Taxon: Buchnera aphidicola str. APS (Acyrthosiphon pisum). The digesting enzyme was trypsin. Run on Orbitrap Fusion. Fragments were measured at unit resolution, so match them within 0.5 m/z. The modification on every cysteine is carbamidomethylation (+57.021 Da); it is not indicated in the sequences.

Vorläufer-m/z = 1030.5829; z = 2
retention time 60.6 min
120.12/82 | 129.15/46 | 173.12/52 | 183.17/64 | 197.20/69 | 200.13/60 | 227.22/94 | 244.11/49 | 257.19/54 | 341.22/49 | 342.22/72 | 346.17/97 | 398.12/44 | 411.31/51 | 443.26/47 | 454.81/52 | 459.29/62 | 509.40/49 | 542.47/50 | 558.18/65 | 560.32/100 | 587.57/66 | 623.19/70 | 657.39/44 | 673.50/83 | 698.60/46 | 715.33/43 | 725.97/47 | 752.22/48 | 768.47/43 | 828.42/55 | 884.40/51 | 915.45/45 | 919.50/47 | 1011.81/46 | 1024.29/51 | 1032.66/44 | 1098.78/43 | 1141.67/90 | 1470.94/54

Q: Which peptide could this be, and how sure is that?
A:
1. LLDFTSLELQNIITLAQK (confidence 99%)

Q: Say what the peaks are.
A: 120.12 imm. F | 129.15 y(1)-H2O | 227.22 b(2) | 257.19 y(2)-H2O | 342.22 b(3) | 346.17 y(3) | 459.29 y(4) | 560.32 y(5) | 673.50 y(6) | 919.50 b(8) | 1032.66 b(9) | 1141.67 y(10) | 1470.94 y(13)

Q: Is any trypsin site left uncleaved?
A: Missed cleavages: none.

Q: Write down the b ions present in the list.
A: b2, b3, b8 and b9.

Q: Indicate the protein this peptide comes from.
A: Ornithine carbamoyltransferase (argI, P57449), residues 12 to 29.

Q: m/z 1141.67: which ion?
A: m/z 1141.67 is y(10): the last 10 residues (LQNIITLAQK), charge 1+.